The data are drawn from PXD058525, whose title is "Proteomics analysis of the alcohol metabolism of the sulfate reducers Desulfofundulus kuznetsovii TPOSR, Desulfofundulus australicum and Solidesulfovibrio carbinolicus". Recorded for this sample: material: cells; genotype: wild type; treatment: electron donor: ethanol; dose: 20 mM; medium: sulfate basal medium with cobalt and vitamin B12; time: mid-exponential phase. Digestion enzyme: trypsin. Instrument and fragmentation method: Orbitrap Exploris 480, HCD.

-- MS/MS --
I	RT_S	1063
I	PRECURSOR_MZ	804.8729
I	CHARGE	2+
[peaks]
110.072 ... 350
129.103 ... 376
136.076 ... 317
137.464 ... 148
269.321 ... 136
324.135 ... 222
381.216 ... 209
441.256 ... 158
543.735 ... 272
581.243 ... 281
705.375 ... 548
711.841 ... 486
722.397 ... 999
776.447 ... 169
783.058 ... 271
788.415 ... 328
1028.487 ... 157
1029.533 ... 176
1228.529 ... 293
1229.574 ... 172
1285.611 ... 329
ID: DAHGEALYNDAAYAK (0.90)
Monoisotopic mass: 1607.7216 Da
Mass error: +6.0 ppm
Matched intensity: 51%
Backbone bonds with an ion: 5 of 14
Fragment annotation: 381.22 is y3, 1028.49 is y9, 1285.61 is y12, 711.84 is y13^2, 324.14 is b3, 581.24 is b6, 543.74 is b10^2, 1228.53 is b12, 129.10 is y1-H2O, 110.07 is Imm-H, 136.08 is Imm-Y